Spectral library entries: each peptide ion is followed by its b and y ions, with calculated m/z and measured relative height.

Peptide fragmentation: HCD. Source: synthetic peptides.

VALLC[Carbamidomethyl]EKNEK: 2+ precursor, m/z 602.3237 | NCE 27
147.113 / 13 "y1"
171.113 / 40 "b2"
284.197 / 53 "b3"
390.198 / 13 "y3"
397.281 / 7 "b4"
460.729 / 27 "y7++"
517.271 / 100 "y8++"
518.293 / 13 "y4"
552.790 / 67 "y9++"
647.336 / 13 "y5"
807.367 / 73 "y6"
920.451 / 53 "y7"
1033.535 / 27 "y8"
1057.535 / 7 "b9"

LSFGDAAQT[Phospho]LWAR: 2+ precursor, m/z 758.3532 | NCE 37
175.119 / 100 "y1"
201.123 / 65 "b2"
246.156 / 66 "y2"
432.235 / 79 "y3"
545.319 / 56 "y4"
925.429 / 27 "y7"
1168.515 / 62 "y10"

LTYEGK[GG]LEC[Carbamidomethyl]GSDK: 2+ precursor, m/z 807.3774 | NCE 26
147.113 / 7 "y1"
215.139 / 20 "b2"
262.140 / 5 "y2"
349.172 / 6 "y3"
378.202 / 4 "b3"
406.193 / 14 "y4"
507.245 / 14 "b4"
525.748 / 3 "y8++"
554.259 / 8 "y9++"
564.266 / 4 "b5"
566.224 / 29 "y5"
618.780 / 14 "y10++"
695.266 / 34 "y6"
700.312 / 100 "y11++"
750.835 / 53 "y12++"
806.404 / 15 "b6"
808.351 / 43 "y7"
919.488 / 15 "b7"
1048.531 / 15 "b8"
1050.488 / 16 "y8"
1107.510 / 81 "y9"
1208.562 / 7 "b9"
1236.552 / 39 "y10"
1265.583 / 4 "b10"
1399.616 / 25 "y11"
1467.642 / 5 "b12"

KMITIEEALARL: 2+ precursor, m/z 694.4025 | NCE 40
132.102 / 2 "y1"
260.143 / 22 "b2"
288.203 / 8 "y2"
359.240 / 12 "y3"
373.227 / 25 "b3"
472.324 / 10 "y4"
474.274 / 8 "b4"
543.361 / 37 "y5"
587.359 / 2 "b5"
672.404 / 37 "y6"
801.446 / 65 "y7"
914.531 / 40 "y8"
1015.578 / 100 "y9"
1128.662 / 62 "y10"
1259.703 / 32 "y11"

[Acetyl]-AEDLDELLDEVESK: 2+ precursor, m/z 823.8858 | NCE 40
147.113 / 27 "y1"
234.145 / 76 "y2"
243.098 / 57 "b2"
358.124 / 100 "b3"
363.187 / 39 "y3"
462.256 / 33 "y4"
471.209 / 29 "b4"
586.235 / 16 "b5"
591.298 / 22 "y5"
706.325 / 33 "y6"
715.278 / 12 "b6"
819.409 / 24 "y7"
932.494 / 11 "y8"
1061.536 / 5 "y9"
1176.563 / 7 "y10"
1289.647 / 2 "y11"

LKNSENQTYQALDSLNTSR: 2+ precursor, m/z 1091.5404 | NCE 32
175.119 / 15 "y1"
242.186 / 25 "b2"
262.151 / 11 "y2"
356.229 / 24 "b3"
363.199 / 15 "y3"
443.261 / 8 "b4"
477.242 / 35 "y4"
572.304 / 16 "b5"
590.326 / 11 "y5"
677.358 / 100 "y6"
686.347 / 13 "b6"
792.385 / 56 "y7"
814.405 / 13 "b7"
870.413 / 2 "y15++"
905.469 / 40 "y8"
915.453 / 11 "b8"
976.506 / 66 "y9"
1034.998 / 9 "y18++"
1078.516 / 9 "b9"
1104.564 / 55 "y10"
1206.575 / 10 "b10"
1267.628 / 60 "y11"
1277.612 / 6 "b11"
1368.675 / 59 "y12"
1390.696 / 6 "b12"
1496.734 / 22 "y13"
1505.723 / 7 "b13"
1610.777 / 29 "y14"
1739.819 / 8 "y15"
1826.852 / 14 "y16"
1940.894 / 9 "y17"

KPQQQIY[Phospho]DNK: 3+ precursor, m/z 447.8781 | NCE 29
147.113 / 4 "y1"
226.155 / 35 "b2"
241.640 / 7 "b4++"
261.156 / 29 "y2"
305.669 / 2 "b5++"
354.214 / 13 "b3"
366.652 / 5 "y5++"
376.183 / 15 "y3"
482.272 / 16 "b4"
610.331 / 34 "b5"
619.212 / 100 "y4"
723.415 / 6 "b6"
732.296 / 24 "y5"

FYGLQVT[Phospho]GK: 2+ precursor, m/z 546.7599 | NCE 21
147.113 / 1 "y1"
204.134 / 3 "y2"
311.139 / 36 "b2"
368.160 / 11 "b3"
385.148 / 6 "y3"
473.226 / 7 "y8++"
481.245 / 5 "b4"
484.217 / 6 "y4"
609.303 / 3 "b5"
612.275 / 8 "y5"
708.372 / 3 "b6"
725.359 / 5 "y6"
782.381 / 100 "y7"
945.444 / 12 "y8"

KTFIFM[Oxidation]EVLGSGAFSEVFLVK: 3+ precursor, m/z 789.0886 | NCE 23
147.113 / 36 "y1"
246.181 / 18 "y2"
359.265 / 18 "y3"
457.228 / 18 "b7++"
484.776 / 18 "y8++"
490.302 / 9 "b4"
506.334 / 27 "y4"
506.762 / 18 "b8++"
563.304 / 9 "b9++"
591.815 / 9 "b10++"
592.322 / 18 "y11++"
620.832 / 9 "y12++"
635.331 / 18 "b11++"
663.842 / 27 "b12++"
677.374 / 18 "y13++"
699.360 / 55 "b13++"
734.445 / 18 "y6"
772.895 / 9 "b14++"
821.477 / 91 "y7"
913.449 / 27 "b7"
930.466 / 18 "b17++"
938.482 / 18 "y17++"
968.545 / 100 "y8"
1012.517 / 55 "b8"
1039.582 / 27 "y9"
1060.542 / 9 "b19++"
1096.604 / 45 "y10"
1125.601 / 36 "b9"
1182.623 / 18 "b10"
1183.636 / 18 "y11"
1240.657 / 55 "y12"
1353.741 / 18 "y13"
1397.713 / 9 "b13"

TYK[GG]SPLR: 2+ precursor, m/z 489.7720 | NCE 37
175.119 / 25 "y1"
265.118 / 5 "b2"
288.203 / 2 "y2"
357.716 / 5 "y5++"
385.256 / 35 "y3"
439.248 / 5 "y6++"
472.288 / 95 "y4"
507.256 / 9 "b3"
714.426 / 100 "y5"
877.489 / 12 "y6"

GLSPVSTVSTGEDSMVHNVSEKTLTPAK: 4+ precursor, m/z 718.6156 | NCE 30
147.113 / 13 "y1"
171.113 / 44 "b2"
258.145 / 22 "b3"
315.203 / 46 "y3"
416.250 / 13 "y4"
442.245 / 2 "y12+++"
487.779 / 2 "y9++"
518.948 / 2 "y14+++"
529.334 / 3 "y5"
547.959 / 3 "y15+++"
586.301 / 7 "y16+++"
594.335 / 6 "y11++"
630.382 / 14 "y6"
648.323 / 15 "y18+++"
662.865 / 31 "y12++"
682.005 / 16 "y19+++"
711.016 / 25 "y20+++"
712.399 / 18 "y13++"
744.039 / 13 "y21+++"
758.477 / 3 "y7"
777.721 / 7 "y22+++"
777.919 / 7 "y14++"
806.732 / 21 "y23+++"
821.435 / 27 "y15++"
839.755 / 3 "y24+++"
872.106 / 25 "y25+++"
878.949 / 40 "y16++"
887.520 / 2 "y8"
899.917 / 2 "b18++"
901.116 / 8 "y26+++"
943.470 / 17 "y17++"
971.981 / 70 "y18++"
974.552 / 12 "y9"
986.515 / 3 "b11"
1022.504 / 39 "y19++"
1066.020 / 100 "y20++"
1073.620 / 3 "y10"
1115.558 / 26 "b12"
1166.078 / 11 "y22++"
1187.663 / 8 "y11"
1209.594 / 32 "y23++"
1259.129 / 6 "y24++"
1324.722 / 8 "y12"